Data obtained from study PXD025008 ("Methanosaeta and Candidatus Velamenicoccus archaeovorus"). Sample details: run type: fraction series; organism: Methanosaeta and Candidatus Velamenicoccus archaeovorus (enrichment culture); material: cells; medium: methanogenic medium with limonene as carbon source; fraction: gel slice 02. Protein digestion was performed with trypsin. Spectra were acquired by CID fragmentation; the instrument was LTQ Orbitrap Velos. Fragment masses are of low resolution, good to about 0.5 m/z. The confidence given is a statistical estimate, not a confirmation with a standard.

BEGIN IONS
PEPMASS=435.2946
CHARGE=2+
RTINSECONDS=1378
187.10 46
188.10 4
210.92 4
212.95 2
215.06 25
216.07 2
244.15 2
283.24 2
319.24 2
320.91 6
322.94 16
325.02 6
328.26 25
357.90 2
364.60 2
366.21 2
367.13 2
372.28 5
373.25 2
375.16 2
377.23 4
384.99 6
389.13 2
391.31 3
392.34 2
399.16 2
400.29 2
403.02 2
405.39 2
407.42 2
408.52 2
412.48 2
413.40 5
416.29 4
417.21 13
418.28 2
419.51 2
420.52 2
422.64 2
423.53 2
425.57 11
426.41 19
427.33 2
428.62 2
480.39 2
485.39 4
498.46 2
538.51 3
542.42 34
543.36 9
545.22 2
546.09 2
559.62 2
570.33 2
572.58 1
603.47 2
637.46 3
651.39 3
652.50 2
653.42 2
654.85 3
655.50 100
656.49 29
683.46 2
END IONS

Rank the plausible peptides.
TILGIKPK, probability 0.99

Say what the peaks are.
{"244.15": "y2+", "372.28": "y3+", "485.39": "y4+", "542.42": "y5+", "655.50": "y6+", "215.06": "b2+", "328.26": "b3+", "498.46": "b5+", "637.46": "y6-H2O+", "480.39": "b5-H2O+", "187.10": "a2+", "426.41": "precursor-H2O++", "543.36": "y5+ 13C", "656.49": "y6+ 13C"}

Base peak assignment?
It is y6+ at m/z 655.50: the last 6 residues (LGIKPK), charge 1+.

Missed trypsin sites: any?
No missed cleavages.

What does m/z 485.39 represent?
mz=485.39; ion=y4+; description=the last 4 residues (IKPK), charge 1+

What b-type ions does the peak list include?
b2, b3 and b5.